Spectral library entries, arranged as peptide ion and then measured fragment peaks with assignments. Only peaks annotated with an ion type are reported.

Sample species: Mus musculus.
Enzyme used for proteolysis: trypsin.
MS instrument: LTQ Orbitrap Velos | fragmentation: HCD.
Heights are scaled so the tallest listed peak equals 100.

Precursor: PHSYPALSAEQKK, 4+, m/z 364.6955
110.072;34.8 (imm H)
129.102;100.0 (y1-H2O)
130.086;30.8 (y1-NH3)
136.076;73.0 (imm Y)
147.113;60.8 (y1)
235.119;95.4 (b2)
275.211;12.7 (y2)
322.146;14.7 (b3)
467.201;19.1 (b4-H2O)
485.219;20.0 (b4)
690.374;30.1 (y6)
ID confidence: 0.99

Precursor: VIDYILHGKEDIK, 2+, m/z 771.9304
110.071;47.3 (imm H)
129.102;54.4 (y1-H2O)
130.086;29.3 (y1-NH3)
136.075;37.3 (imm Y)
147.112;52.8 (y1)
185.164;94.9 (a2)
186.123;14.3 (internal-GK)
195.086;10.4 (internal-HG)
213.160;39.8 (b2)
229.119;11.3 (internal-ID)
260.197;49.1 (y2)
279.097;27.0 (internal-DY)
323.183;17.7 (internal-HGK)
328.187;100.0 (b3)
392.181;46.6 (internal-IDY)
463.255;28.7 (a4)
491.246;29.4 (b4)
504.269;12.2 (y4)
505.264;17.9 (internal-IDYI)
689.384;46.0 (y6)
826.445;43.9 (y7)
939.524;30.6 (y8)
1052.599;13.3 (y9)
1330.707;12.4 (y11)
ID confidence: 0.99

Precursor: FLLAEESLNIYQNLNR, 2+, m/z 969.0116
136.076;23.7 (imm Y)
157.132;16.3 (internal-LA-CO)
175.119;43.7 (y1)
185.128;24.8 (internal-LA)
201.089;21.7 (internal-AE)
201.124;18.9 (internal-SL)
228.135;18.1 (internal-LN)
233.164;100.0 (a2)
261.159;92.3 (b2)
289.161;13.2 (y2)
314.170;13.5 (internal-LAE)
374.246;24.1 (b3)
499.257;14.5 (y4-NH3)
516.285;26.5 (y4)
644.349;23.7 (y5)
807.408;72.8 (y6)
920.501;21.8 (y7)
1034.534;58.0 (y8)
1147.621;30.1 (y9)
1234.658;49.8 (y10)
1363.702;36.4 (y11)
1492.711;29.1 (y12)
ID confidence: 0.99

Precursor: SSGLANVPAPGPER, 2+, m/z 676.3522
157.061;4.8 (b2-H2O)
169.098;4.9 (internal-PA)
175.119;20.1 (y1)
186.087;6.8 (internal-AN)
214.082;16.7 (b3-H2O)
232.093;11.1 (b3)
381.175;5.5 (internal-PGPE)
398.204;7.0 (b5-H2O)
538.260;16.3 (y5-NH3)
555.288;17.4 (y5)
626.321;4.7 (y6)
723.377;100.0 (y7)
822.445;8.6 (y8)
936.491;15.9 (y9)
1007.526;14.0 (y10)
ID confidence: 0.99